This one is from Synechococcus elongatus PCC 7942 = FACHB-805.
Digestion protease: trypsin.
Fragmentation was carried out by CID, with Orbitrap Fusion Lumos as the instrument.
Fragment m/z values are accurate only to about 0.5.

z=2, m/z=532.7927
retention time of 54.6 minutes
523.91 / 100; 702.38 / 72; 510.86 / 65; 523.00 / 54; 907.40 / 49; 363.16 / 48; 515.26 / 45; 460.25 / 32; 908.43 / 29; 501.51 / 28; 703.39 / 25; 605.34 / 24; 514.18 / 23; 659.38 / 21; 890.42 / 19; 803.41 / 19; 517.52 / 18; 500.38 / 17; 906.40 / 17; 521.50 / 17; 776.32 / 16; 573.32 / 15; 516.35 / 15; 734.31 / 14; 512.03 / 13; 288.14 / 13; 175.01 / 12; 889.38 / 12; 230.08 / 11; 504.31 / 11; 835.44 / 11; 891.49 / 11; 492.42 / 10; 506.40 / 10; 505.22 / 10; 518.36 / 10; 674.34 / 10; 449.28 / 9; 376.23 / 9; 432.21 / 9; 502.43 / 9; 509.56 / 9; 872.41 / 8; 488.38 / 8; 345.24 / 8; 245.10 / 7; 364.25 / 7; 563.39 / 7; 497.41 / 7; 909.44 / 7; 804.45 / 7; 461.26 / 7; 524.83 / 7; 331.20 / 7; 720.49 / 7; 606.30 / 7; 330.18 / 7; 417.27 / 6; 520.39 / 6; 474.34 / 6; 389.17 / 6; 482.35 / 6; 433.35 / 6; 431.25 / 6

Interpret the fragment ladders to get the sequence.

From precursor m/z 532.7927 and charge 2+, the neutral mass comes to 1063.571 Da.

y series, C-terminal residue first, counted from water plus a proton (19.018):
y1 175.01: +155.99 = R
y3 363.16: +188.15 = a gap, perhaps G + M, or S + T
y5 605.34: +242.18 = a gap, perhaps E + L/I, or N + Q
y6 734.31: +128.97 = E
MH+ minus the last y ion: 330.27 = T with the terminal +229.16

From the N-terminus, the b series, with one proton (1.007) as its origin:
b1 331.20: +330.19 = T with the terminal +229.16
b2 460.25: +129.05 = E
b3 573.32: +113.07 = L/I
b4 702.38: +129.06 = E
b5 803.41: +101.03 = T
b6 890.42: +87.01 = S
Step from the final b ion to the whole peptide (MH+ - H2O): 156.15 = R

Calculated mass 1063.571 Da; matched peptide [+229.1629]-TELETSR. The masses do not tell L from I, so that choice is not read from the ladders.

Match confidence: firm
Labelled peaks:
- y1, 175.01
- y2-17, 245.10
- b1, 331.20
- y3-18, 345.24
- y3, 363.16
- y3+i, 364.25
- a2, 432.21
- b2, 460.25
- b2+i, 461.26
- y4-18, 474.34
- parent-18^2, 523.91
- b3, 573.32
- y5, 605.34
- y5+i, 606.30
- a4, 674.34
- b4, 702.38
- b4+i, 703.39
- y6, 734.31
- b5, 803.41
- b5+i, 804.45
- b6-18, 872.41
- b6, 890.42
- b6+i, 891.49